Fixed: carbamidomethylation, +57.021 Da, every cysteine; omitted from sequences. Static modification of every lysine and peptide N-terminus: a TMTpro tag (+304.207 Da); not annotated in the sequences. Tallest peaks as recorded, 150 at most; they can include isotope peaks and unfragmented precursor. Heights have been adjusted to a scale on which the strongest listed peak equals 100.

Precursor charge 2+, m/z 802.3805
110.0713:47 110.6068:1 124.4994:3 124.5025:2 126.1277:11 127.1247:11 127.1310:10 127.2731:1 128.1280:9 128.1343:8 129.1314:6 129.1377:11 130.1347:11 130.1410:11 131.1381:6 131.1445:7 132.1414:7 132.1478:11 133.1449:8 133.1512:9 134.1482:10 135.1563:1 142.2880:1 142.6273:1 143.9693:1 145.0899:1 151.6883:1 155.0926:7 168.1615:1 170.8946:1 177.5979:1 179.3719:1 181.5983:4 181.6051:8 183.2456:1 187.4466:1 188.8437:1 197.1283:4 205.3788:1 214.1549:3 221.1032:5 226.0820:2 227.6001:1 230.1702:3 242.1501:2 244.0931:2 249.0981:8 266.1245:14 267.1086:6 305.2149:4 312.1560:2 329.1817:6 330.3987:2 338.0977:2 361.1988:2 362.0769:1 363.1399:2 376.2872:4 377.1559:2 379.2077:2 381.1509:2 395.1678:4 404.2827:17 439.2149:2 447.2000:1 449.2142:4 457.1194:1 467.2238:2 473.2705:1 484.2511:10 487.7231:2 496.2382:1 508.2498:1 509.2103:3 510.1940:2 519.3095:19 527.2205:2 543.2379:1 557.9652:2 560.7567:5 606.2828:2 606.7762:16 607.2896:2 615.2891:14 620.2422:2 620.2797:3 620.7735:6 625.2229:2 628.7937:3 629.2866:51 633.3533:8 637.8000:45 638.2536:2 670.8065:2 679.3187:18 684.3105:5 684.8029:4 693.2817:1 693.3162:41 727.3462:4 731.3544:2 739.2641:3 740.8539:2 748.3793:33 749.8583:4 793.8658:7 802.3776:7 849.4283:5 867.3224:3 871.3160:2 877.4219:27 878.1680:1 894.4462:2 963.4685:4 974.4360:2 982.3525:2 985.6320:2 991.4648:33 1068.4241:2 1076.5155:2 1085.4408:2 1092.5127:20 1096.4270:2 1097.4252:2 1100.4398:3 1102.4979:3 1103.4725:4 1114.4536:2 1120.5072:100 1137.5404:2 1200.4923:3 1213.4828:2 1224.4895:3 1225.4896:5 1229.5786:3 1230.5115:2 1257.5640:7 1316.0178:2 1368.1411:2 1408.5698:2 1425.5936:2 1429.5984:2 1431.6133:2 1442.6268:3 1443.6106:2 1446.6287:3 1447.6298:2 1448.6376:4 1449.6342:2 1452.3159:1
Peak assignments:
mz,ion
1120.5072,b7
629.2866,b8(2+)
110.0713,immonium H
693.3162,b9(2+)
991.4648,b6
748.3793,b4
877.4219,b5
1092.5127,a7
519.3095,b2
404.2827,b1
266.1245,int(HQ)
130.1410,reporter
127.1247,reporter
126.1277,reporter
132.1478,reporter
130.1347,reporter
129.1377,reporter
127.1310,reporter
134.1482,reporter
484.2511,y4
133.1512,reporter
128.1280,reporter
249.0981,int(EH-H2O)
633.3533,b3
128.1343,reporter
133.1449,reporter
131.1445,reporter
793.8658,parent-NH3(2+)
802.3776,parent(2+)
1257.5640,b8
132.1414,reporter
329.1817,y3-H2O
267.1086,int(EH)
620.7735,b8-NH3(2+)
131.1381,reporter
129.1314,reporter
684.3105,b9-H2O(2+)
849.4283,a5
963.4685,a6
1103.4725,b7-NH3
305.2149,cleaved tag
749.8583,b10(2+)
376.2872,a1
684.8029,b9-NH3(2+)
395.1678,int(EHQ)
1102.4979,b7-H2O
509.2103,int(NEHQ)
620.2797,b8-H2O(2+)
1229.5786,a8
214.1549,int(QL-CO)
244.0931,int(EN)
1085.4408,y9
379.2077,int(HQL)
1068.4241,y9-NH3
731.3544,b4-NH3
381.1509,int(NEH)
740.8539,b10-H2O(2+)
363.1399,int(NEH-H2O)
377.1559,int(EHQ-H2O)
510.1940,int(ENEH)
242.1501,int(QL)
974.4360,b6-NH3
467.2238,y4-NH3
226.0820,int(EN-H2O)
508.2498,int(EHQL)
135.1563,reporter
Peptide: VDNDENEHQLS, 0.99
PTMs: only the fixed ones
Molecular formula: C59[13C]7H103N17[15N]2O27
Monoisotopic mass: 1602.7446 Da
Mass error: +1.1 ppm
Bond coverage: 10 of 10
From protein: Nucleophosmin (Npm1, Q61937)
Protein's organism: Mus musculus
Precursor neutral mass: 1602.746 Da

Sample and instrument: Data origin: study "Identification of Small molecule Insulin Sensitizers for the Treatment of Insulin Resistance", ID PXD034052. Species sampled: Mus musculus. Sample details: multiplex: pooled TMTpro-16plex channels of mixed experimental conditions. The enzyme used for digestion was trypsin. Spectra were recorded on Orbitrap Eclipse using HCD fragmentation.